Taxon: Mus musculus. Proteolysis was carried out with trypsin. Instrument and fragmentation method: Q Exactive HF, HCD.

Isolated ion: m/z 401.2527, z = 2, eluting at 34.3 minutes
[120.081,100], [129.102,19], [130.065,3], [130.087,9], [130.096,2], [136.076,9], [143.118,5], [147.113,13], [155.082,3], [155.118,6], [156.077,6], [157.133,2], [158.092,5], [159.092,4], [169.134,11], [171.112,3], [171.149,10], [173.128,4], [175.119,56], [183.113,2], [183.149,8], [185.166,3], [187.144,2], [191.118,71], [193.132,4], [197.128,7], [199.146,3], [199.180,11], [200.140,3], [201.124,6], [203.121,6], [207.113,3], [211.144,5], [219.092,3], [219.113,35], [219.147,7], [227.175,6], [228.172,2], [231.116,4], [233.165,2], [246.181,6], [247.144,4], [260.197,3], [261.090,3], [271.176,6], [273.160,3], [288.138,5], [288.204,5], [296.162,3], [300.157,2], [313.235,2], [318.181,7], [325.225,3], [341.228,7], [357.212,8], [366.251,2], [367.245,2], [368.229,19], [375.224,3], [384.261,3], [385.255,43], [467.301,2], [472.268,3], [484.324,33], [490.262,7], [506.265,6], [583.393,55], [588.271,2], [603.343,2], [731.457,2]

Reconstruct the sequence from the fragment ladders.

Precursor m/z 401.2527 at 2+ works out to 800.491 Da neutral mass.

y-ion series, C-terminus onward, starting at 19.018 (water plus a proton):
y1 175.119: +156.101 = R
y2 288.204: +113.085 = L/I
y3 385.255: +97.051 = P
y4 484.324: +99.069 = V
y5 583.393: +99.069 = V
Subtract the last y ion from the whole peptide (MH+): 218.11 = tentatively A + F, order unknown

b series, N-terminal end first, starting from the mass of a proton (1.007):
b2 219.113: +218.106 = tentatively A + F, order unknown
b3 318.181: +99.068 = V

Sequence with mass gaps: <gap 218.106>VVPLR. L = Leu or Ile.

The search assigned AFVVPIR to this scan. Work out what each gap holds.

218.106: AF, 218.106 by calculation
Whole peptide: calculated 800.491 Da, measured 800.491.

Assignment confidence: 98%
Assigned peaks: 120.081 = imm(F), 191.118 = a(2), 175.119 = y(1), 583.393 = y(5), 385.255 = y(3), 219.113 = b(2), 484.324 = y(4), 368.229 = y(3)-NH3, 169.134 = internal VP-CO, 171.149 = internal VV-CO, 183.149 = internal PI-CO, 318.181 = b(3), 197.128 = internal VP, 219.147 = internal FV-CO, 271.176 = y(2)-NH3, 211.144 = internal PI, 158.092 = y(1)-NH3, 288.204 = y(2), 247.144 = internal FV, 199.146 = internal VV, 467.301 = y(4)-NH3, 367.245 = y(3)-H2O